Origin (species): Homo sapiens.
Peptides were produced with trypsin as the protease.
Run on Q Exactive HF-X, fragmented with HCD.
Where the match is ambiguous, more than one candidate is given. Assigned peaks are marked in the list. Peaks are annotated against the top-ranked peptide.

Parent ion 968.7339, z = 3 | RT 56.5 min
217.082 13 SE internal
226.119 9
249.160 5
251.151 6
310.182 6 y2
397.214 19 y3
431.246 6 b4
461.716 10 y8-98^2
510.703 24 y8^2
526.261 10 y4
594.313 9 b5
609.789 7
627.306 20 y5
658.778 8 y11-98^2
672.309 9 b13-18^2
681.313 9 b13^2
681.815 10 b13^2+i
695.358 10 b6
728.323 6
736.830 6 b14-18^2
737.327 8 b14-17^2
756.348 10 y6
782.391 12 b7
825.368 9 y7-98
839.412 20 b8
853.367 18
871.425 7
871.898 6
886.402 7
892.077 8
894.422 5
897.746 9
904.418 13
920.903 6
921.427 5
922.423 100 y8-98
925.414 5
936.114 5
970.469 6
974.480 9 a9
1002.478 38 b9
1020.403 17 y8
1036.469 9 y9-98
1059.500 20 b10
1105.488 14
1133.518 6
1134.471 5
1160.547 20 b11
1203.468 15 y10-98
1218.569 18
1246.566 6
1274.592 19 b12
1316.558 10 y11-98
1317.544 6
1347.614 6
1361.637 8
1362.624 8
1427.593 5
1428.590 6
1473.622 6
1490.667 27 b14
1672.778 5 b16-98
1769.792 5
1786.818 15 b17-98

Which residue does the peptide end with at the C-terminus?
The residue is arginine (R).

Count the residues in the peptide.
Residues: 25.

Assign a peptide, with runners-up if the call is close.
R[+6.0201]GPNYTSGYGTNSELS[+79.9663]NPS[+79.9663]ETESER[+6.0201]
Probability: 99%
Other possibilities: none found

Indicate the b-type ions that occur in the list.
b4, b5, b6, b7, b8, b9, b10, b11, b12, b13 and b14.